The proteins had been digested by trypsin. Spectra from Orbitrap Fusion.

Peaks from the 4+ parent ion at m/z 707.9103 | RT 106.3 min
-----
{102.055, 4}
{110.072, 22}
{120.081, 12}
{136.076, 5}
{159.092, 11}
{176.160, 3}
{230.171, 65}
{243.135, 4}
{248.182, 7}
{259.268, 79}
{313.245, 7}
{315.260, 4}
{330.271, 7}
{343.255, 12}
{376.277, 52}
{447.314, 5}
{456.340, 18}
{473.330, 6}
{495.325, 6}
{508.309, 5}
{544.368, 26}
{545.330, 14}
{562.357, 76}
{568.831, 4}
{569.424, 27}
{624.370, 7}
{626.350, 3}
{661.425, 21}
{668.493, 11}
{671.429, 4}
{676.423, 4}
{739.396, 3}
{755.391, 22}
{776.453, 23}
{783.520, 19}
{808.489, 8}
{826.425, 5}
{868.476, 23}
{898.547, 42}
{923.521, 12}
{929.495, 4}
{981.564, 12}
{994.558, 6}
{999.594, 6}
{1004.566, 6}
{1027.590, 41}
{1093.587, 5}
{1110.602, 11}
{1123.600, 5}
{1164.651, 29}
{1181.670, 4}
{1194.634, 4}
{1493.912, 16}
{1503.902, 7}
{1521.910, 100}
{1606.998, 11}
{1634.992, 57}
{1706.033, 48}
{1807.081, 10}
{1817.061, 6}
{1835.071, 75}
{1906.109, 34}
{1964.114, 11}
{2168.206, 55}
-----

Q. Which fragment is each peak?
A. y1 376.277; y2 562.357; y3 661.425; y4 776.453; y5 923.521; y6 994.558; y7 1123.600; y8 1194.634; b1 343.255; b2 456.340; b3 569.424; b4 668.493; b5 783.520; b6 898.547; b7 1027.590; b8 1164.651; b9 1521.910; b10 1634.992; b11 1706.033; b12 1835.071; b13 1906.109; b15 2168.206; y2-NH3 545.330; b9-H2O 1503.902; b12-H2O 1817.061; a1 315.260; a7 999.594; a9 1493.912; a10 1606.998; a12 1807.081; HK[TMT6plex] internal 495.325; EHK[TMT6plex] internal 624.370; K[TMT6plex]LAE internal 671.429; DEHK[TMT6plex] internal 739.396; imm E 102.055; imm H 110.072; imm F 120.081; imm W 159.092; whole tag 230.171

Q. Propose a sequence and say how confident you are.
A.
1) [TMT6plex]-LLLVDDEHK[TMT6plex]LAEAFDVWK[TMT6plex]: 99%

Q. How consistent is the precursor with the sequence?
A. The expected m/z is 707.9096, making the error +1.0 ppm.

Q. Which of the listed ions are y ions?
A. y1, y2, y3, y4, y5, y6, y7 and y8.

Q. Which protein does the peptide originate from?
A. Peroxiredoxin Bcp (ygaF, Q796Y8), residues 89 to 106.

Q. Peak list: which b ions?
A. b1, b2, b3, b4, b5, b6, b7, b8, b9, b10, b11, b12, b13 and b15.